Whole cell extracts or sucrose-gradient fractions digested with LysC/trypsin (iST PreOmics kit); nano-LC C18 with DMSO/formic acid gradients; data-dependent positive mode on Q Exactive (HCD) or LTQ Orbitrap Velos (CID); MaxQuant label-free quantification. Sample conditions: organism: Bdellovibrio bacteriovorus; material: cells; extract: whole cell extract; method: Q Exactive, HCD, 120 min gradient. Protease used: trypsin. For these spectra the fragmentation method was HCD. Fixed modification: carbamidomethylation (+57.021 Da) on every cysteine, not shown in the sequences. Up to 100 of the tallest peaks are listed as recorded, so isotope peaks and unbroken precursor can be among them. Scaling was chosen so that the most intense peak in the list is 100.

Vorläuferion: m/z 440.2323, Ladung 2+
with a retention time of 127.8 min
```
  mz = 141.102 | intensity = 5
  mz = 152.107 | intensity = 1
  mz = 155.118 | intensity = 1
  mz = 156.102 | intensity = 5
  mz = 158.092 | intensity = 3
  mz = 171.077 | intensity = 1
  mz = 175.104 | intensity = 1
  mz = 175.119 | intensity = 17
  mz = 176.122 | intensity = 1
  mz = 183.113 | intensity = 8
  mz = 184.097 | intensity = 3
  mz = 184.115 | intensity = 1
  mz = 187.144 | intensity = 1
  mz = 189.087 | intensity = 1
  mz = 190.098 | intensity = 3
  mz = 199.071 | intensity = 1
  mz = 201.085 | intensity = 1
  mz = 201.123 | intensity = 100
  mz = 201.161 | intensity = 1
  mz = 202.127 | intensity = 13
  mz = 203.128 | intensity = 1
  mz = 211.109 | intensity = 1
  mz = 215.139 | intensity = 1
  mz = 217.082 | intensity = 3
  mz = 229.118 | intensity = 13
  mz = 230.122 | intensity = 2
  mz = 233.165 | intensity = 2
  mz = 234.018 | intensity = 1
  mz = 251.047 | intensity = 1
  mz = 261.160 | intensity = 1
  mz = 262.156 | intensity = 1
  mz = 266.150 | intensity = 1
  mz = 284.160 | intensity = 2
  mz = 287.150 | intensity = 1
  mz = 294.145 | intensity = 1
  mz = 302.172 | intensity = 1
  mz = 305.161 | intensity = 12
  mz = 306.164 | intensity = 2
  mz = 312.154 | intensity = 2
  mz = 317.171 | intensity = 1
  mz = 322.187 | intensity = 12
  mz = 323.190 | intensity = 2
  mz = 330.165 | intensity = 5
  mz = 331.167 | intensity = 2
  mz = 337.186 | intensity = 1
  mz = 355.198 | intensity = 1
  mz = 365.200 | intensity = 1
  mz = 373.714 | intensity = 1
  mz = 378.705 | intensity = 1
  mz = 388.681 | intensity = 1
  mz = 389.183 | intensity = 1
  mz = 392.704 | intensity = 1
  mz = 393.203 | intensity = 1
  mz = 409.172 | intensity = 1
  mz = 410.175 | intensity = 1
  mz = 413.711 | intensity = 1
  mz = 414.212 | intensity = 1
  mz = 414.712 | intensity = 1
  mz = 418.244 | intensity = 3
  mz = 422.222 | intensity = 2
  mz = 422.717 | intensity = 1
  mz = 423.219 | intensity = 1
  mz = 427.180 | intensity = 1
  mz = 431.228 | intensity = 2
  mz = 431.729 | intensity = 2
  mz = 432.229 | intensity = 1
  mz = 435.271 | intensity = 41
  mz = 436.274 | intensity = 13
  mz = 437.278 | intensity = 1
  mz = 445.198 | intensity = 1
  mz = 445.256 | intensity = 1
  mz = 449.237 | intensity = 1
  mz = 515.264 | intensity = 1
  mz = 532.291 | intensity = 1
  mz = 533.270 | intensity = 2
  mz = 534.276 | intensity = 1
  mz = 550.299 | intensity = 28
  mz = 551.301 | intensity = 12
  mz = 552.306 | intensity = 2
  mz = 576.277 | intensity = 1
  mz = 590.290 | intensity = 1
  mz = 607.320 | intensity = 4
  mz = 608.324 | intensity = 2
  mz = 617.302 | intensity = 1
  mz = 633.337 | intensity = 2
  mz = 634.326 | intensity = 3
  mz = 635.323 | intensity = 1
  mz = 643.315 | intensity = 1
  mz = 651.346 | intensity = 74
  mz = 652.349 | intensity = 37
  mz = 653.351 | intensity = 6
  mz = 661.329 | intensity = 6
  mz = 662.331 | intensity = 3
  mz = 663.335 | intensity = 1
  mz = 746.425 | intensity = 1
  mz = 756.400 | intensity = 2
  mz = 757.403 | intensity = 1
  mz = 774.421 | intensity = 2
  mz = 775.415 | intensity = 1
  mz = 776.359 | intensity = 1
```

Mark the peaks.
175.12 [y1], 322.19 [y2], 435.27 [y3], 550.30 [y4], 651.35 [y5], 229.12 [b2], 330.17 [b3], 158.09 [y1-NH3], 305.16 [y2-NH3], 418.24 [y3-NH3], 532.29 [y4-H2O], 533.27 [y4-NH3], 633.34 [y5-H2O], 317.17 [y5-H2O^2], 746.43 [y6-H2O], 373.71 [y6-H2O^2], 211.11 [b2-H2O], 312.15 [b3-H2O], 427.18 [b4-H2O], 201.12 [a2], 302.17 [a3], 431.23 [precursor-H2O^2], 187.14 [internal LT-CO], 189.09 [internal TD-CO], 199.07 [internal TD-H2O], 215.14 [internal LT], 217.08 [internal TD], 233.17 [internal IF-CO], 261.16 [internal IF], 176.12 [y1+i], 202.13 [a2+i], 203.13 [a2+2i], 230.12 [b2+i], 306.16 [y2-NH3+i], 323.19 [y2+i], 331.17 [b3+i], 431.73 [precursor-H2O^2+i], 432.23 [precursor-H2O^2+2i], 436.27 [y3+i], 437.28 [y3+2i], 534.28 [y4-NH3+i], 551.30 [y4+i], 552.31 [y4+2i], 652.35 [y5+i], 653.35 [y5+2i]

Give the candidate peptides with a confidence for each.
DLTDIFR (firm)

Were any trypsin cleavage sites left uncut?
Zero missed sites.

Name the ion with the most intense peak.
Ion: a2. m/z: 201.123. Corresponds to the first 2 residues (DL), charge 1+, minus CO.